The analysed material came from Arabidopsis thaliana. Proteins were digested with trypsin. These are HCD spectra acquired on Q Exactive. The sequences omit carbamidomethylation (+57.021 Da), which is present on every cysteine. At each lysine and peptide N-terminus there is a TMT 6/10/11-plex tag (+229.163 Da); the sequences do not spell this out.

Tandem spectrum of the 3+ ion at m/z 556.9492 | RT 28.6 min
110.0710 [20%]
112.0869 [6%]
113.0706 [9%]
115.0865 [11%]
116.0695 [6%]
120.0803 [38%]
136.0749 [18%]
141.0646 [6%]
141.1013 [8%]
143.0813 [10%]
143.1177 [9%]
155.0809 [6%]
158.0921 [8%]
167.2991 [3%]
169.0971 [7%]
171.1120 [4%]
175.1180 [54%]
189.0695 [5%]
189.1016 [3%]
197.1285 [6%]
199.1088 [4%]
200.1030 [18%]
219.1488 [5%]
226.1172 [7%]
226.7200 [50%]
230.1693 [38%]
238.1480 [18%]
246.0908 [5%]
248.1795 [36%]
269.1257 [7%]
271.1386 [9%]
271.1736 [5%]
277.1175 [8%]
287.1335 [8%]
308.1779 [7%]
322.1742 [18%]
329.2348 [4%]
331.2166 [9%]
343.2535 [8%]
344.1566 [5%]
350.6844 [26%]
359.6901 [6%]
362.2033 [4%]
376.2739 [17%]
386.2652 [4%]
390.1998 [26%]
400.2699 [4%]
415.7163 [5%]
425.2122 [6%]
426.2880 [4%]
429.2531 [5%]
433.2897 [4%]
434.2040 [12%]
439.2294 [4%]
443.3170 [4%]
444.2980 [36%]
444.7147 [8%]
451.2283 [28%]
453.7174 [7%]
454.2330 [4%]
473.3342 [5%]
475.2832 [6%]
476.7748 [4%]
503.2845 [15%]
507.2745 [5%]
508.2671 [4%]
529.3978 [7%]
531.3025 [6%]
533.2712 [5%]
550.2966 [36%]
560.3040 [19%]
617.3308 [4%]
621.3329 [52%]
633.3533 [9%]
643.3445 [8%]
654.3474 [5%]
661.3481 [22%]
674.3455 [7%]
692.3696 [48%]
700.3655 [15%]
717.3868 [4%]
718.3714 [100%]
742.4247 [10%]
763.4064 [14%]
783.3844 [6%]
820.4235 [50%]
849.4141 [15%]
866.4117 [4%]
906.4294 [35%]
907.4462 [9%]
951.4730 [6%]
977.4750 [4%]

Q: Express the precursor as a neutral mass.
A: Evaluating 3 × (m/z − 1.00728) gives 1667.826 Da.

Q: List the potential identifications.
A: CIGTGMGAAAVFER (almost certain, 99%)

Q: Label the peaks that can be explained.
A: {"112.0869": "R-NH3 immonium", "115.0865": "int(AA-CO)", "120.0803": "F immonium", "143.0813": "int(AA)", "143.1177": "int(IG-CO)", "158.0921": "y1-NH3", "171.1120": "int(IG)", "175.1180": "y1", "189.0695": "int(GM)", "200.1030": "int(GAA)", "226.1172": "y3 2+", "230.1693": "intact tag", "246.0908": "int(GMG)", "271.1386": "int(GAAA)", "277.1175": "int(FE)", "287.1335": "y2-NH3", "362.2033": "a1", "390.1998": "b1", "434.2040": "y3-NH3", "451.2283": "y3", "475.2832": "a2", "503.2845": "b2", "533.2712": "y4-NH3", "550.2966": "y4", "560.3040": "b3", "621.3329": "y5", "633.3533": "a4", "643.3445": "b4-H2O", "661.3481": "b4", "692.3696": "y6", "700.3655": "b5-H2O", "718.3714": "b5", "763.4064": "y7", "820.4235": "y8", "849.4141": "b6", "906.4294": "b7", "907.4462": "b7 isotope", "951.4730": "y9", "977.4750": "b8"}